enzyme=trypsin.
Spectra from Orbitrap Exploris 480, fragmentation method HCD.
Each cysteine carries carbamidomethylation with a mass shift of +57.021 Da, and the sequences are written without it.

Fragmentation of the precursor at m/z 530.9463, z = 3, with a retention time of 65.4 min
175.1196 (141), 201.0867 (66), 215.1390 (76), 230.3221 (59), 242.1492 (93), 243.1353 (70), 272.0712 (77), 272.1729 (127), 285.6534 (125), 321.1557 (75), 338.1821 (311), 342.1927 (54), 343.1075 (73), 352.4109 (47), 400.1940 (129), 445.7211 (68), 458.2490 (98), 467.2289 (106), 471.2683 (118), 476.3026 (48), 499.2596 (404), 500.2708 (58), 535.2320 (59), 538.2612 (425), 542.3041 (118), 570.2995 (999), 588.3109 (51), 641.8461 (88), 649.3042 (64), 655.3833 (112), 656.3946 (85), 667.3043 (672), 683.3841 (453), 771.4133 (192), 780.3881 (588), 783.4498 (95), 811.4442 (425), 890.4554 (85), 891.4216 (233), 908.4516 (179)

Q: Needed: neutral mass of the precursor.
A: It comes to 1589.817 Da, via (m/z − 1.00728) × 3.

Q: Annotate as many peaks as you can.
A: {"y1": 175.12, "y2": 338.18, "y3": 467.23, "y4": 538.26, "y5": 667.30, "y6": 780.39, "y7": 908.45, "b3": 400.19, "b4": 499.26, "b5": 570.30, "b5(2+)": 285.65, "b6": 683.38, "b6(2+)": 342.19, "b7": 811.44, "y2-17": 321.16, "y7-17": 891.42, "y7-18(2+)": 445.72, "a4": 471.27, "a5": 542.30, "a7": 783.45, "internal EA": 201.09, "internal LE-28": 215.14, "internal LQ": 242.15, "internal LE": 243.14}

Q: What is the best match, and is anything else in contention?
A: RENVALQLEAEYR
Reliability: firm, 99%

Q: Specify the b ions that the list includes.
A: b3, b4, b5, b6 and b7.

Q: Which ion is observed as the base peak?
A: m/z 570.2995 is b5: the first 5 residues (RENVA), charge 1+.

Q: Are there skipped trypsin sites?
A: 1; cleavage was missed after R1.

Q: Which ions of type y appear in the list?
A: y1, y2, y3, y4, y5, y6 and y7.